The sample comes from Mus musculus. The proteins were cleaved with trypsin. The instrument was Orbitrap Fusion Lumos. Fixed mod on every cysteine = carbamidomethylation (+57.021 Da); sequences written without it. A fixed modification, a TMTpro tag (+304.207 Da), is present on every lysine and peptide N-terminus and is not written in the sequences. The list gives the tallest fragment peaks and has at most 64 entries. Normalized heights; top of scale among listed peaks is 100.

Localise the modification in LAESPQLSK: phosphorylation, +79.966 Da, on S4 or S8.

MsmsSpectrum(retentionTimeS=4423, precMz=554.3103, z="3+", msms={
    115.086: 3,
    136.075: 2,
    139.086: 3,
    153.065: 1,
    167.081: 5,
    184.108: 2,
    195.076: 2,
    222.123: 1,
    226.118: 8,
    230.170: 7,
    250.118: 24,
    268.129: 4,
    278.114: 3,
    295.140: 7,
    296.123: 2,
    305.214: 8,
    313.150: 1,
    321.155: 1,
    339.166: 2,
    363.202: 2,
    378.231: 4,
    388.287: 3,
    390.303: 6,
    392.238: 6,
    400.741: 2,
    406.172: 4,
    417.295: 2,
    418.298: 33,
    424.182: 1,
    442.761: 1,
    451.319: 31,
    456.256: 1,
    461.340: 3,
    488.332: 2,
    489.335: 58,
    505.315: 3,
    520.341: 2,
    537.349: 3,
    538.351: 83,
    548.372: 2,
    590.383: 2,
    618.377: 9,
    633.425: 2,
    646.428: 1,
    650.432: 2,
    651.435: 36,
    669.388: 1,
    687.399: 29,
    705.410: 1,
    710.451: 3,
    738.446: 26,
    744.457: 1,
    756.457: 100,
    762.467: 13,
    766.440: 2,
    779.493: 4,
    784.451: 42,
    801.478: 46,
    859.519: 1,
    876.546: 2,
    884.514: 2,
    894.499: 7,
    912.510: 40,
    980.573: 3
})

Ion(s) y2+ at 538.351, y3+ at 651.435 and y4+ at 779.493: match for S4, no match for S8. The modified residue is S4: LAES(ph)PQLSK.

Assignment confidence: 0.99
Fragment assignments: y2+ 538.351; b2+ 489.335; b5-H3PO4+ 784.451; b6-H3PO4+ 912.510; y3+ 651.435; b1+ 418.298; y1+ 451.319; b4-H3PO4+ 687.399; y4-NH3+ 762.467; b3+ 618.377; tag ion 305.214; internal PQ 226.118; a1+ 390.303; y4+ 779.493; a2+ 461.340; a3+ 590.383; y3-H2O+ 633.425; y2-H2O+ 520.341; y5+ 876.546; y5-NH3+ 859.519